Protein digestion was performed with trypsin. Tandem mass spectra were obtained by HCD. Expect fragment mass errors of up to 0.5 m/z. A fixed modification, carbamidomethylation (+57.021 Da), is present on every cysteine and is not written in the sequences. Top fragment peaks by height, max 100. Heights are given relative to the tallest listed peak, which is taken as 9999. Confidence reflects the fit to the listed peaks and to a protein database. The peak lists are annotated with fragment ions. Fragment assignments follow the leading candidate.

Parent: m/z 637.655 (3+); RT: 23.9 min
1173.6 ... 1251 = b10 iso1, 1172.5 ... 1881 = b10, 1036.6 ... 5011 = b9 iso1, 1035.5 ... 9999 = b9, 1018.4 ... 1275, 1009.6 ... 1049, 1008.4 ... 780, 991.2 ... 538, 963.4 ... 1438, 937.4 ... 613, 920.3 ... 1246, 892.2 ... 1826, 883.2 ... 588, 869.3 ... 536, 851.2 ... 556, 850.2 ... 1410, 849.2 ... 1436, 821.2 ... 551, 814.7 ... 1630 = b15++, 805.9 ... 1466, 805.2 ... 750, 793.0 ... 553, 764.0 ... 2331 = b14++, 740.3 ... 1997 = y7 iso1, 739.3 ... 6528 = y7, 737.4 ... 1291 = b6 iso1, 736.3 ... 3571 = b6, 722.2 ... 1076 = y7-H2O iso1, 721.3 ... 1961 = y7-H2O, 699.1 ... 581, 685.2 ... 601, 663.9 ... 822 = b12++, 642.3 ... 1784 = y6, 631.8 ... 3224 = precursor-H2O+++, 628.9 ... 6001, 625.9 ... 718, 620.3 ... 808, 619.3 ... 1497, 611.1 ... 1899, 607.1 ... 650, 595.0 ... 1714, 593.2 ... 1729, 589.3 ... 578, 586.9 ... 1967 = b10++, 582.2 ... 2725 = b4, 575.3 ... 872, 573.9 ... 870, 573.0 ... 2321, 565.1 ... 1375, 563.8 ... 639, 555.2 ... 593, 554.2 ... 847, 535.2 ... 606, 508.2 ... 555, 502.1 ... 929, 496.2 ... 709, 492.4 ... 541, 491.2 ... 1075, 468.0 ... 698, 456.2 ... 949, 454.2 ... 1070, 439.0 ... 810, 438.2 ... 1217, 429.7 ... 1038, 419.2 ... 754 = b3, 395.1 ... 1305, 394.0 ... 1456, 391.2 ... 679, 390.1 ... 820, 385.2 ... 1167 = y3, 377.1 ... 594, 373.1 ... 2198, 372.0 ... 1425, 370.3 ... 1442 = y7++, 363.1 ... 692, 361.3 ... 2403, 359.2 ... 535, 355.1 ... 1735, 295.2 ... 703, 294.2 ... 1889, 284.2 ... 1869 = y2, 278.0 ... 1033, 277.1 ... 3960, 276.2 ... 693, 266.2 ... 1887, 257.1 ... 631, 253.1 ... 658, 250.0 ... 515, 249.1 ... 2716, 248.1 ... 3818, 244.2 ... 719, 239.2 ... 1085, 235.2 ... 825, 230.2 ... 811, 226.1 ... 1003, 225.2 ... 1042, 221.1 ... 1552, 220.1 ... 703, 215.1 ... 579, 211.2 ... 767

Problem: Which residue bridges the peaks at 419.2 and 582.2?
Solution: The gap comes to 163.0. The residue that fits is tyrosine (Y), residue mass 163.1.

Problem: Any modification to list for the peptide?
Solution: No reportable modification.

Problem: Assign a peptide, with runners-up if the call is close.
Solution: RVYYPGLADHPGAETHK (99%)

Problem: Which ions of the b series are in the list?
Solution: b3, b4, b6, b9, b10, b12, b14 and b15.

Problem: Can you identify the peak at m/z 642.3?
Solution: The ion y6 accounts for m/z 642.3: the last 6 residues (GAETHK), charge 1+.